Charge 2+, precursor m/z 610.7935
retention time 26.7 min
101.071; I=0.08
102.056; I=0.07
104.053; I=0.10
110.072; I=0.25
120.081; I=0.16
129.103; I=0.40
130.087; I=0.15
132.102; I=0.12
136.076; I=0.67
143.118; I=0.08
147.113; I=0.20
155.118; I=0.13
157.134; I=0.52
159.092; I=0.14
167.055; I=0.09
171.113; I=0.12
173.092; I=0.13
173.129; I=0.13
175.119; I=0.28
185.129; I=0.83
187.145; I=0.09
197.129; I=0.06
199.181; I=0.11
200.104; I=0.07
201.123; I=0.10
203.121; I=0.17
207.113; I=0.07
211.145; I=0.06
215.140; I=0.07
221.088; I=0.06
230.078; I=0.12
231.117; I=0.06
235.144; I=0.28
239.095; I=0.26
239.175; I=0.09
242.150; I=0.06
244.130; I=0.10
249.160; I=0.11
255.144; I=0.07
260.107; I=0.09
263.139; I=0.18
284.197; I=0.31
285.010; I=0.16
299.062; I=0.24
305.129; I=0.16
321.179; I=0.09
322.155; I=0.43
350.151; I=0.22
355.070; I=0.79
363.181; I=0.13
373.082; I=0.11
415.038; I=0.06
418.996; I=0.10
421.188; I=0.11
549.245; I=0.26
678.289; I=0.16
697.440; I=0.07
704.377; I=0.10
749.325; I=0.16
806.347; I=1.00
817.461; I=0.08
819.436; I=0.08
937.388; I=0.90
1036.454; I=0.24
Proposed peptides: {"ALVMGAEGEGMR": 0.99}
Formula: C49H85N15O17S2; Calculated monoisotopic mass: 1219.5689 Da; Precursor error: +2.9 ppm; Intensity explained: 39%; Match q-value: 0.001; Observed mass: 1219.572 Da
Peak annotations:
E immonium	102.056
M immonium	104.053
a2	157.134
y1	175.119
b2	185.129
internal-MGA	260.107
b3	284.197
y3	363.181
y5	549.245
y6	678.289
y7	749.325
y8	806.347
y9	937.388
y10	1036.454

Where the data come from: Digestion of the proteins employed trypsin. Instrument for these spectra: Q Exactive.